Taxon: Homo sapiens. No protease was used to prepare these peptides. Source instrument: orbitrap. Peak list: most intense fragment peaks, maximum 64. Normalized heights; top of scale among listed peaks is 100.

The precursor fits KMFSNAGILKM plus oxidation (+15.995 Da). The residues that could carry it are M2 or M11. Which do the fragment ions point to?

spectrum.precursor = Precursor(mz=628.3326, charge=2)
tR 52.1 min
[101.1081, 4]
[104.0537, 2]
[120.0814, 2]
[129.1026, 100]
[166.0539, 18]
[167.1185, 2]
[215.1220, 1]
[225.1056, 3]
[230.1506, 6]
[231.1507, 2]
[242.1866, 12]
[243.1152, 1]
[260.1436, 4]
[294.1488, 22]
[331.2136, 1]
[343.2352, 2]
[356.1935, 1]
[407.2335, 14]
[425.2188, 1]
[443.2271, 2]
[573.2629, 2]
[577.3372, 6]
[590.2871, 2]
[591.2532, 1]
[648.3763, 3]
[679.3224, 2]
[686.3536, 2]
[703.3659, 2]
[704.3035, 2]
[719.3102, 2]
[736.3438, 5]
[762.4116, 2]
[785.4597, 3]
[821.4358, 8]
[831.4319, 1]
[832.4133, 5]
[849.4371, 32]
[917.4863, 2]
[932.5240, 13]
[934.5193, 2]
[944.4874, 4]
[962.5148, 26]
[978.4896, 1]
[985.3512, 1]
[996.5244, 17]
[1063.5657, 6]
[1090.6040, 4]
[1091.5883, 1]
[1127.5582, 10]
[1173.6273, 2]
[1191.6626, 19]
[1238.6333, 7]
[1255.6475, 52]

It is M11, and not M2, that fits y1 at 166.0539, y2 at 294.1488 and b8 at 849.4371. The modification resides on M11; written in full, KMFSNAGILKM[Oxidation].

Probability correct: 0.99
Assignments: 101.1081 a1, 104.0537 imm M, 120.0814 imm F, 166.0539 y1, 230.1506 y2-CH4SO, 242.1866 int. LK, 243.1152 b2-NH3, 260.1436 b2, 294.1488 y2, 343.2352 y3-CH4SO, 356.1935 int. NAGI, 407.2335 y3, 425.2188 b8 2+, 577.3372 y5, 590.2871 b5-H2O, 591.2532 b5-NH3, 648.3763 y6, 679.3224 b6, 719.3102 b7-NH3, 736.3438 b7, 762.4116 y7, 821.4358 a8, 831.4319 b8-H2O, 832.4133 b8-NH3, 849.4371 b8, 932.5240 y9-CH4SO, 934.5193 a9, 962.5148 b9, 996.5244 y9, 1063.5657 y10-CH4SO, 1090.6040 b10, 1127.5582 y10